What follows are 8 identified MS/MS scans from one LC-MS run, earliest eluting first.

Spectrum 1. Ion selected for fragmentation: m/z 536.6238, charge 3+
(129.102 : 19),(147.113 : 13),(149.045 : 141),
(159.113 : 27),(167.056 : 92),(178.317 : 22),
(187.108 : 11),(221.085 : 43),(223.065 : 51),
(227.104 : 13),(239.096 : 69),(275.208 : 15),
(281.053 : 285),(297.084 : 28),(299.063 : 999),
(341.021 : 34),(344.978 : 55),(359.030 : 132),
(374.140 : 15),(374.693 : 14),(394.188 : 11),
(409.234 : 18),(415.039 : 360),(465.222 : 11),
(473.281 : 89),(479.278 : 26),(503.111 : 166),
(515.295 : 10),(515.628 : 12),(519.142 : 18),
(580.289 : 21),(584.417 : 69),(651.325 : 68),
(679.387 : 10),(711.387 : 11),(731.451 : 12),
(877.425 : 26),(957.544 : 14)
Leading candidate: SVAHGQAPEM(+15.99)PLVKK
Probability: 90%
Close rivals: none found
Intensity explained: 13%
Assignments:
584.42  y5
651.33  b7
159.11  a2
479.28  y8^2
877.43  b9
580.29  b6
129.10  y1-H2O
275.21  y2
374.69  b8^2
957.54  y8
147.11  y1
731.45  y6
515.63  precursor-CH4SO^3 iso1
187.11  b2
711.39  y13^2
679.39  y13-CH4SO^2
515.30  precursor-CH4SO^3

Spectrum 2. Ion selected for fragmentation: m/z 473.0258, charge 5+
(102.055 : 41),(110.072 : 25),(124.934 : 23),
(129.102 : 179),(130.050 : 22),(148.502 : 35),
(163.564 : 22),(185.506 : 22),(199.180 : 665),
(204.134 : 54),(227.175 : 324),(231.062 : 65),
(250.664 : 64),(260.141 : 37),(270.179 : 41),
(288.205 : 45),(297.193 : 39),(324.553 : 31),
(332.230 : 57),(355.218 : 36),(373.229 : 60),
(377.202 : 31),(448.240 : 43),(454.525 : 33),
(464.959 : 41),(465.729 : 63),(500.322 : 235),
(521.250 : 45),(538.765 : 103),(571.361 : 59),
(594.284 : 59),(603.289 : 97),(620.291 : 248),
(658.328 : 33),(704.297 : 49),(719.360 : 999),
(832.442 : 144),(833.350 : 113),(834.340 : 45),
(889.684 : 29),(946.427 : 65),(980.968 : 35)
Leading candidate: MKLPEHPEGGEPEDDEAPAKGK
Probability: 90%
Close rivals: none found
Intensity explained: 53%
Assignments:
719.36  b6-NH3
500.32  y5
129.10  y1-H2O
538.77  b10^2
603.29  b11^2
231.06  int(DD)
946.43  y18^2
250.66  y5^2
465.73  y9^2
373.23  b3
594.28  b11-H2O^2
571.36  y6
332.23  y3
204.13  y2
521.25  y10-H2O^2
102.06  immonium E
297.19  int(PAK)
260.14  b2
355.22  b3-H2O
110.07  immonium H
Further peaks fit a co-eluting peptide: IIVGDATEK/2 at m/z 473.27, with b2 227.18, y3 377.20, y4 448.24, y6 620.29, y8 832.44

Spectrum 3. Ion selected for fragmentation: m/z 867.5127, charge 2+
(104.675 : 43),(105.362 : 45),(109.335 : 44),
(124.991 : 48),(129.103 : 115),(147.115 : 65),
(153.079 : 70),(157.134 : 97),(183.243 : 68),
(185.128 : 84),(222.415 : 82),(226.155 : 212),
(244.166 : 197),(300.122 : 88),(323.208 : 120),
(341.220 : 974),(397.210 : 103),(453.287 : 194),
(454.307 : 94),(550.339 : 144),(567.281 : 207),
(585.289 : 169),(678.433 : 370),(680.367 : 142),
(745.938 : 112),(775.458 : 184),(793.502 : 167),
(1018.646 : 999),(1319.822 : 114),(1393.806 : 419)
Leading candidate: ALTESTLPKPVQKPPK
Probability: 90%
Close rivals: none found
Intensity explained: 84%
Assignments:
1018.65  y9
341.22  y3
1393.81  b13
678.43  int(PKPVQK)
226.16  y2-H2O
244.17  y2
453.29  int(KPVQ)
775.46  y14^2
585.29  b6-H2O
793.50  y7
550.34  int(PKPVQ)
323.21  y3-H2O
129.10  y1-H2O
1319.82  y12
745.94  b14^2
397.21  b4-H2O
157.13  a2
185.13  b2
147.12  y1

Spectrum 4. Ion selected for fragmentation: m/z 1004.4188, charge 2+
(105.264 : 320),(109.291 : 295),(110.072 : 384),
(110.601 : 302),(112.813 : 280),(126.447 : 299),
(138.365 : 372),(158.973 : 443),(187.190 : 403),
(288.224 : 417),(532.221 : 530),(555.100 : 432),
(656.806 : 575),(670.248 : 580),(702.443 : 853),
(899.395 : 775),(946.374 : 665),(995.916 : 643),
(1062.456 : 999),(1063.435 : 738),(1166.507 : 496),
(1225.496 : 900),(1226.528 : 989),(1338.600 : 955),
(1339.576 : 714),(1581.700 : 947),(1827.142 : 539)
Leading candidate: DSSHNELYYEEAEHER
Probability: 90%
Close rivals: none found
Intensity explained: 43%
Assignments:
1062.46  y8
1338.60  y10
1581.70  y12
1225.50  y9
899.40  y7
946.37  b8
995.92  precursor-NH3^2
670.25  b6
110.07  immonium H

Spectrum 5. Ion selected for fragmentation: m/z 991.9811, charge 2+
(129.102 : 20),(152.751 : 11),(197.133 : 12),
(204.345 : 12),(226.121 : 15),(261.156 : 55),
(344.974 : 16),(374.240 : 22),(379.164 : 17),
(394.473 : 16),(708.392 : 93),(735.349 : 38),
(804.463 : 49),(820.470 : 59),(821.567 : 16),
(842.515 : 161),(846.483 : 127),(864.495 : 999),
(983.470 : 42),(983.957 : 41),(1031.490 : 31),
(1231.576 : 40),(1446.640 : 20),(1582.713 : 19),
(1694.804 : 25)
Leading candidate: EYRGQTPAQAETNYLNK
Probability: 90%
Close rivals: none found
Intensity explained: 14%
Assignments:
261.16  y2
983.47  precursor-NH3^2
1231.58  b11
735.35  b6
1031.49  b9
374.24  y3
1446.64  b13
129.10  y1-H2O

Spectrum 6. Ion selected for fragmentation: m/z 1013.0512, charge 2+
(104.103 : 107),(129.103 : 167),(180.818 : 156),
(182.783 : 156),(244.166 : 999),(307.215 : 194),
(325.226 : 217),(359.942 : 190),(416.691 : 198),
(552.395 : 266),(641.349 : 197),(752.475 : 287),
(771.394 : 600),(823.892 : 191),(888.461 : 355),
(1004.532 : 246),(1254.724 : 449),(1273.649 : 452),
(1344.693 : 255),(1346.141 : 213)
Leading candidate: KPVKVEAPEYIPISDDPK
Probability: 90%
Close rivals: none found
Intensity explained: 70%
Assignments:
244.17  y2
771.39  y7
1273.65  y11
1254.72  b11
752.48  b7
552.40  b5
1344.69  y12
1004.53  precursor-NH3^2
325.23  b3
307.22  b3-H2O
129.10  y1-H2O

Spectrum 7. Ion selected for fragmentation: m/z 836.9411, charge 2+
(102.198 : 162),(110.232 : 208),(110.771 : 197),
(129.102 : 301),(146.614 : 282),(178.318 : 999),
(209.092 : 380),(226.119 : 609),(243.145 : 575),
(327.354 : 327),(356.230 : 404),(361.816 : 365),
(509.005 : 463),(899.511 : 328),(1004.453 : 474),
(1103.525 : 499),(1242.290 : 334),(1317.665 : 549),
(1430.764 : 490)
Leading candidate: NKLTLVVVEDDDQGK
Probability: 90%
Close rivals: none found
Intensity explained: 49%
Assignments:
226.12  b2-NH3
243.15  b2
1317.67  y12
1103.53  y10
1430.76  y13
1004.45  y9
356.23  b3
129.10  y1-H2O

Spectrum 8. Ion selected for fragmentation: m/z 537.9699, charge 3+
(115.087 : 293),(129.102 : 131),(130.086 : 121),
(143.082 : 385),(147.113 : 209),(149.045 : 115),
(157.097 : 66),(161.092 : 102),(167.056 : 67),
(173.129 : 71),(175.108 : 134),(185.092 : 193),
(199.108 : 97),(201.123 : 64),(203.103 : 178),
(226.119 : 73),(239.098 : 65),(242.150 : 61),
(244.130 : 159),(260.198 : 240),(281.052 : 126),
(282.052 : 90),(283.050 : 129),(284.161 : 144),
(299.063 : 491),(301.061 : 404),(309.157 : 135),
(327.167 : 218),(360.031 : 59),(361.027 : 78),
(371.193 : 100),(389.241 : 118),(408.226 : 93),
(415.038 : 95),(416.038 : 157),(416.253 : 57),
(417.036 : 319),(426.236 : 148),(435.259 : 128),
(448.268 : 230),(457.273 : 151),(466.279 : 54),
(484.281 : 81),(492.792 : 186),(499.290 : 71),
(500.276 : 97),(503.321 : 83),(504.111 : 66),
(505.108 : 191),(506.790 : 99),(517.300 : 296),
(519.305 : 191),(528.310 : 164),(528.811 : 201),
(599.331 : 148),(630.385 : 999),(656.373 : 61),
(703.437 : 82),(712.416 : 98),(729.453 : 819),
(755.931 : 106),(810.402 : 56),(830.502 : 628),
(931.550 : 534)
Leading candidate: TSLLHEEVSLVEKK
Probability: 99%
Close rivals: none found
Intensity explained: 17%
Assignments:
931.55  y8
147.11  y1
457.27  y8-H2O^2
599.33  y10^2
284.16  b3-H2O
129.10  y1-H2O
130.09  y1-NH3
755.93  y13^2
161.09  a2
712.42  y12^2
503.32  y4
703.44  y6
810.40  b7
466.28  y8^2
Further peaks fit a co-eluting peptide: AATTVLQELK/2 at m/z 537.31, with b2 143.08, b3 244.13, y2 260.20, y3 389.24, y4 517.30, y5 630.39, y6 729.45, y7 830.50

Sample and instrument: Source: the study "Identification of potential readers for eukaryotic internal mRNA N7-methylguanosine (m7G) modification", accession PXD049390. Sampled organism(s): Homo sapiens. The study looks for proteins that preferentially bind internal N7-methylguanosine (m7G) in mRNA. Biotinylated in vitro transcribed RNA probes carrying unmodified G or m7G were incubated with HepG2 cell lysate, and the streptavidin pull-downs were analysed by gel-fractionated protein mass spectrometry, one sample per probe split into 10 gel bands. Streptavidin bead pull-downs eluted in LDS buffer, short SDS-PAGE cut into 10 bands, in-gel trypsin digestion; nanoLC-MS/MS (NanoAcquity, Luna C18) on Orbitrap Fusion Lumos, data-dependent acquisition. The sample: strain: HepG2; material: cell lysate; extract: biotinylated RNA probe streptavidin pull-down; fraction: gel band 05. Protease: trypsin. The measurements were made on Orbitrap Fusion Lumos.